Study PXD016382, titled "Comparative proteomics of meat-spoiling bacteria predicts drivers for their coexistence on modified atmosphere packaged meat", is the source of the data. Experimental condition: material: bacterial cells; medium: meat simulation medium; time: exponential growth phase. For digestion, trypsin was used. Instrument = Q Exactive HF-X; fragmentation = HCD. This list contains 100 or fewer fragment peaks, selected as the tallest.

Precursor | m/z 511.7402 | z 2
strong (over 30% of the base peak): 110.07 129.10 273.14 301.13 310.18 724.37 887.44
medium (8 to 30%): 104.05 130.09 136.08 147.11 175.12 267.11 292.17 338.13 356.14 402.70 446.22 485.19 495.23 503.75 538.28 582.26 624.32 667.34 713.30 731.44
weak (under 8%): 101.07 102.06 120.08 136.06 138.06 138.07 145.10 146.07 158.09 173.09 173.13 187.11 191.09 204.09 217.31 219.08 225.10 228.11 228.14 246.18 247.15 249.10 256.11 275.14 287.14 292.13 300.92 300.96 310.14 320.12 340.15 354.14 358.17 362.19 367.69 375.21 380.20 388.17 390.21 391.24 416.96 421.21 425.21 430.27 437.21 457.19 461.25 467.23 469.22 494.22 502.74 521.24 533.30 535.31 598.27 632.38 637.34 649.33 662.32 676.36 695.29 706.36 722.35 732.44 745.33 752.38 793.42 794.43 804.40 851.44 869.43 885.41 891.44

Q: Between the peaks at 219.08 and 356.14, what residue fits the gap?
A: Gap 137.06: histidine (H), residue mass 137.06.

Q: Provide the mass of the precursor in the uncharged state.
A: 1021.466 Da, i.e. (m/z − 1.00728) × 2.

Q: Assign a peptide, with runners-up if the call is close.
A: MSHELDYK 99%

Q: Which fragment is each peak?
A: 102.06 -> imm E, 104.05 -> imm M, 110.07 -> imm H, 129.10 -> y1-H2O, 130.09 -> y1-NH3, 136.08 -> imm Y, 147.11 -> y1, 191.09 -> a2, 219.08 -> b2, 225.10 -> internal SH, 249.10 -> internal HE-H2O, 267.11 -> internal HE, 292.17 -> y2-H2O, 310.18 -> y2, 338.13 -> b3-H2O, 354.14 -> internal SHE, 356.14 -> b3, 362.19 -> internal HEL-H2O, 380.20 -> internal HEL, 402.70 -> y6++, 425.21 -> y3, 437.21 -> y7-H2O++, 446.22 -> y7++, 457.19 -> a4, 467.23 -> internal SHEL, 485.19 -> b4, 495.23 -> internal HELD, 502.74 -> precursor-H2O++, 598.27 -> b5, 649.33 -> y5-H2O, 667.34 -> y5, 695.29 -> b6-H2O, 713.30 -> b6, 804.40 -> y6, 891.44 -> y7

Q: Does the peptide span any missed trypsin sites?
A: No.

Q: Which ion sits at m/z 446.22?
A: That peak, m/z 446.22, is y7++: the last 7 residues (SHELDYK), charge 2+.